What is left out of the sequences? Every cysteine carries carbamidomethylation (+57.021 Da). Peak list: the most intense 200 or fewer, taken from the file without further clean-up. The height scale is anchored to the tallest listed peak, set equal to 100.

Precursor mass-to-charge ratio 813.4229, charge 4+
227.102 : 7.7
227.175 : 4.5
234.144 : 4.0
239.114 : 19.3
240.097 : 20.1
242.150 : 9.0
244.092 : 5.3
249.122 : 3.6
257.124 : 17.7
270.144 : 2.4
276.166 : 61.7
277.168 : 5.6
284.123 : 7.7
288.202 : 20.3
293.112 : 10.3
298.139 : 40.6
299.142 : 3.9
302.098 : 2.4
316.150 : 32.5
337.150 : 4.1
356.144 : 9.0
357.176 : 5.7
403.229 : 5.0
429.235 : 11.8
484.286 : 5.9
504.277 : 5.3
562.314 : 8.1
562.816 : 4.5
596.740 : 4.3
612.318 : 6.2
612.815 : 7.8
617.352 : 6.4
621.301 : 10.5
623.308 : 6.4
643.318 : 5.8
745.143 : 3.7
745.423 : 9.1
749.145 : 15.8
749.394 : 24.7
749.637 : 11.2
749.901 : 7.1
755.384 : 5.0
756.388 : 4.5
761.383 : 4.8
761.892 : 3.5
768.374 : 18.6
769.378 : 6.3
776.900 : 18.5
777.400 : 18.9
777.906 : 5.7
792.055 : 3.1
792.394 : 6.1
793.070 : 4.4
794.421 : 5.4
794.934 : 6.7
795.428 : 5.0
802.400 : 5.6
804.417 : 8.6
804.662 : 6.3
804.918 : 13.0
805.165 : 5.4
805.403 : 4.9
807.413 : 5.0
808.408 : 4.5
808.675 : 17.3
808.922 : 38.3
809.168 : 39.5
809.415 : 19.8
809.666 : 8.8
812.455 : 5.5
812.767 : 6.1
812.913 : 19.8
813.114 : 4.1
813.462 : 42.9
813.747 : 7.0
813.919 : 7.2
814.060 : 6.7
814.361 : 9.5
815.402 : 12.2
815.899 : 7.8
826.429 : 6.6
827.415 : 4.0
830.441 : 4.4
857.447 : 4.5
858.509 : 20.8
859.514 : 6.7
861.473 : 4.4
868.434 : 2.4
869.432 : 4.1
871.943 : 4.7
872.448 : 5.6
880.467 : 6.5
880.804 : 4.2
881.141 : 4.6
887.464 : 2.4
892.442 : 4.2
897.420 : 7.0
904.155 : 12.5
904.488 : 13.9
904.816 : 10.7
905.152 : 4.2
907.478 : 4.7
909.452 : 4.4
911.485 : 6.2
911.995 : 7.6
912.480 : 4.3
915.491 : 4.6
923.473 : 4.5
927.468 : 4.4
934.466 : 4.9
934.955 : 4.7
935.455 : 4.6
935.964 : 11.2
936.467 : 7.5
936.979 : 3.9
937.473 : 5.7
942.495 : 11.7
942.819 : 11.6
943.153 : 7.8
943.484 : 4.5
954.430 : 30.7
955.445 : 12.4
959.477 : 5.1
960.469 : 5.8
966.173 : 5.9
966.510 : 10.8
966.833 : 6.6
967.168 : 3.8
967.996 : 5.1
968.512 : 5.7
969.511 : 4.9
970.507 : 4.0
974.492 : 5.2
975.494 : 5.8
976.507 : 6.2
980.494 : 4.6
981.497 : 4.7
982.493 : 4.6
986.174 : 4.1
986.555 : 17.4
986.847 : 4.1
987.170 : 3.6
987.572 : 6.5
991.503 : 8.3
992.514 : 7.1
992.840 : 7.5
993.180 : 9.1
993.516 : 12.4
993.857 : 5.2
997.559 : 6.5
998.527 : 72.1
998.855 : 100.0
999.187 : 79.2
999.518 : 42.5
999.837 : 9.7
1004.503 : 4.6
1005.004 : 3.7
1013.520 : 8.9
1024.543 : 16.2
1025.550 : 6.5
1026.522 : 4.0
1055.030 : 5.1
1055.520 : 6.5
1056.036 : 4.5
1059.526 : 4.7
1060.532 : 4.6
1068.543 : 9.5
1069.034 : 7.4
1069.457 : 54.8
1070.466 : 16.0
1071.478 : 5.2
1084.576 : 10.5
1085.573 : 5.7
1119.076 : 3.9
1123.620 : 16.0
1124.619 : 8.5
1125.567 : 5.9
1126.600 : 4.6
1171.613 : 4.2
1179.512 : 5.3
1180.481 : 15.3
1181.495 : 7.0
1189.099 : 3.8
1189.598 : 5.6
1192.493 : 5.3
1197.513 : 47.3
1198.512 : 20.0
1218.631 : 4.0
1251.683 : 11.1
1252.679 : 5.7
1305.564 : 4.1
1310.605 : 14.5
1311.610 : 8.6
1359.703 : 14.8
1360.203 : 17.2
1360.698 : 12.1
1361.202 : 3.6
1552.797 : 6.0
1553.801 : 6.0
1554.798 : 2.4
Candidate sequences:
1) QQPADAAARPGVHETLN[+0.9840]EIQHQLQLLDTR | 0.55
2) QQPADAAARPGVHETLNEIQHQLQLLDTR with an M+1 precursor | 0.35
Protein match: EMILIN-1 (EMILIN1, Q9Y6C2); Taxon: Homo sapiens; Measured neutral mass: 3249.662 Da
Fragment ions for the first candidate: 239.114 [b2-H2O], 240.097 [b2-NH3], 257.124 [b2], 276.166 [y2], 277.168 [y2 iso1], 284.123 [int PAD], 337.150 [b3-NH3], 504.277 [y4], 562.314 [y9^2], 562.816 [y9^2 iso1], 621.301 [int PGVHET], 745.423 [y6], 749.394 [y27^4], 804.918 [y13^2], 808.922 [p-H2O^4], 809.168 [p-NH3^4], 809.415 [p-NH3^4 iso1], 809.666 [p-NH3^4 iso2], 858.509 [y7], 859.514 [y7 iso1], 909.452 [b9], 911.995 [y15^2], 934.955 [b18-H2O^2], 935.455 [b18-H2O^2 iso1], 967.996 [y16-NH3^2], 976.507 [y16^2], 986.555 [y8], 1123.620 [y9], 1124.619 [y9 iso1], 1171.613 [y20^2], 1251.683 [y10], 1252.679 [y10 iso1], 1552.797 [y28-H2O^2]

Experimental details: The biological material was derived from Homo sapiens. Digest: trypsin. Fragmentation mode: HCD.